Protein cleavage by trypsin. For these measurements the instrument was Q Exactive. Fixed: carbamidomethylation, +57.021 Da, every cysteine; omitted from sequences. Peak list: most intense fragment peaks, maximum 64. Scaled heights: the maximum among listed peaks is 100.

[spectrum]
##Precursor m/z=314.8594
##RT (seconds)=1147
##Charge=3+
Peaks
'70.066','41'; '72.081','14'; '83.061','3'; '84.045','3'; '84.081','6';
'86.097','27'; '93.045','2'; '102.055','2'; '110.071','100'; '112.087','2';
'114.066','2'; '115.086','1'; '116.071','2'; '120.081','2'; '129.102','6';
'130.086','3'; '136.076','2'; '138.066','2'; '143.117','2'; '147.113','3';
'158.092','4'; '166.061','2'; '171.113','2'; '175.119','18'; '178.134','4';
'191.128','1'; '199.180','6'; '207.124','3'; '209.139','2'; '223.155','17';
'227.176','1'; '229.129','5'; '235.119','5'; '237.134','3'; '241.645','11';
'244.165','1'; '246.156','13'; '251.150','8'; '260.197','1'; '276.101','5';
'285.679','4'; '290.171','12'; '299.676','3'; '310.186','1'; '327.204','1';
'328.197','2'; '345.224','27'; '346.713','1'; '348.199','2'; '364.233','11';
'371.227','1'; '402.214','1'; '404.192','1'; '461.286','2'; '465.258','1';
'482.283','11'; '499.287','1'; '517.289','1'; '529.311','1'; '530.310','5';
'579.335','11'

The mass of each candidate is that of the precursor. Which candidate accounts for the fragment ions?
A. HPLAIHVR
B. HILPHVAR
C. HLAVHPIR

Which one? B, HILPHVAR.

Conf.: firm, 99%
Annotated peaks: [(70.066, "imm P"), (72.081, "imm V"), (86.097, "imm L/I"), (110.071, "imm H"), (112.087, "imm R-NH3"), (143.117, "int VA-CO"), (158.092, "y1-NH3"), (171.113, "int VA"), (175.119, "y1"), (199.180, "int IL-CO"), (207.124, "int PH-CO"), (209.139, "int HV-CO"), (223.155, "a2"), (227.176, "int IL"), (229.129, "y2-NH3"), (235.119, "int PH"), (237.134, "int HV"), (241.645, "y4²⁺"), (246.156, "y2"), (251.150, "b2"), (290.171, "y5²⁺"), (299.676, "b5²⁺"), (328.197, "y3-NH3"), (345.224, "y3"), (346.713, "y6²⁺"), (348.199, "int LPH"), (364.233, "b3"), (461.286, "b4"), (465.258, "y4-NH3"), (482.283, "y4"), (579.335, "y5")]